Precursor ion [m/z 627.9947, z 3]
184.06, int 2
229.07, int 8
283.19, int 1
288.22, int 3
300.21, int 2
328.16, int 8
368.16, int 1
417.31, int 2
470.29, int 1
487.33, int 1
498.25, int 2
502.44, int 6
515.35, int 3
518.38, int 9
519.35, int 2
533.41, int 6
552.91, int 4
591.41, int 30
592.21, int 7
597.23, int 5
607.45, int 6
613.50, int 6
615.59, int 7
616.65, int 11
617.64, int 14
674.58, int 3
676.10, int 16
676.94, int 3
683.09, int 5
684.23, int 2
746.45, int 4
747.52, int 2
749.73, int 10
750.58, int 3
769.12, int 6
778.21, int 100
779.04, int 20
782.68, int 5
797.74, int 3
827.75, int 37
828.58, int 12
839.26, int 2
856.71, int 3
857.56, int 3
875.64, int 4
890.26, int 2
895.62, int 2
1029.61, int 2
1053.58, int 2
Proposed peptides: {"[+57.0215]-GNVGFVFTKEDLTEIR": "65%", "anything else": "35%"}
Marked peaks:
ion	m/z
y13 2+ or b7	778.21
y14 2+	827.75
y11 2+	676.10
y10-H2O 2+ or b11-H2O 2+	617.64
y12 2+	749.73
y4	518.38
b3	328.16
b2	229.07
y8 2+	502.44
b12 2+	683.09
y9 2+	552.91
y6	746.45
y7-H2O	857.56
b5-NH3	515.35
y2	288.22
y6 M+1	747.52
y4 M+1	519.35
y3	417.31

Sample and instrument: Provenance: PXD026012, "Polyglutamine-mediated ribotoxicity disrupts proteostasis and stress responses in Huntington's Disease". Organisms in this study: Homo sapiens and Mus musculus. Conditions of this sample: method: CID, ion trap MS/MS peak list (MaxQuant). Protease used: trypsin. MS2 resolution: low (0.5 m/z tolerance).